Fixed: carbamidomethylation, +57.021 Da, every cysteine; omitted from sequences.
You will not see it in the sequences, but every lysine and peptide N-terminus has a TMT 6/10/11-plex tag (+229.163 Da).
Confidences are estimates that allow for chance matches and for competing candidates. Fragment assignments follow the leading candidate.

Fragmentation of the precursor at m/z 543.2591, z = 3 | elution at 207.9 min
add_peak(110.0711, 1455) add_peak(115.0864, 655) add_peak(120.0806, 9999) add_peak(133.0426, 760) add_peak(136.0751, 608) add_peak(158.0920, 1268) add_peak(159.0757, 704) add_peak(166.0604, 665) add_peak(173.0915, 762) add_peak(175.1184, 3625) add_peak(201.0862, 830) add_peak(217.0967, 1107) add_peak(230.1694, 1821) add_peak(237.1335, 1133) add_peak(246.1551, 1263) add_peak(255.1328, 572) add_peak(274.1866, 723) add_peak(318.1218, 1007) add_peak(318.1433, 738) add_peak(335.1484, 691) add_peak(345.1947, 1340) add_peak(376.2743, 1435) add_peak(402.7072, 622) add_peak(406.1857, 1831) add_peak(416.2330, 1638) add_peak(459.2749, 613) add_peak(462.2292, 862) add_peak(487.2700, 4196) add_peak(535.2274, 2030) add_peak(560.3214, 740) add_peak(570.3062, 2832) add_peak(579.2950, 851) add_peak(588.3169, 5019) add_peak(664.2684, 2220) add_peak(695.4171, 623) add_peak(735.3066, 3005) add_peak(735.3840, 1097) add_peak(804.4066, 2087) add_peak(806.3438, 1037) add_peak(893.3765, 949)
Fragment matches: 175.1184: y1, 335.1484: y2, 406.1857: y3, 535.2274: y4, 664.2684: y5, 735.3066: y6, 806.3438: y7, 893.3765: y8, 345.1947: b1, 416.2330: b2, 487.2700: b3, 588.3169: b4, 735.3840: b5, 158.0920: y1-17, 318.1218: y2-17, 570.3062: b4-18, 804.4066: b6-18, 459.2749: a3, 560.3214: a4, 159.0757: int. SA, 173.0915: int. AT, 201.0862: int. AE, 120.0806: immonium F, 133.0426: immonium C(cam), 230.1694: whole tag
ID: DAATFSAAEEACR
Probability: 99%
Theoretical neutral mass: 1626.7511 Da
Precursor error: +2.7 ppm
Explained intensity: 80%
Bond coverage: 12 of 12
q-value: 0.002
Source protein: C-type lectin domain-containing protein (CHLRE_06g309951v5, A0A2K3DRP3)
Neutral mass: 1626.755 Da
Order taken from the database: none

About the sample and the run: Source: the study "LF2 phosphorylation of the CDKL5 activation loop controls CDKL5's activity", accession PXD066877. Species sampled: Chlamydomonas reinhardtii. Conditions of this sample: method: TMT 6-plex, Q Exactive Plus. Digestion enzyme: trypsin. Spectra were acquired by HCD fragmentation.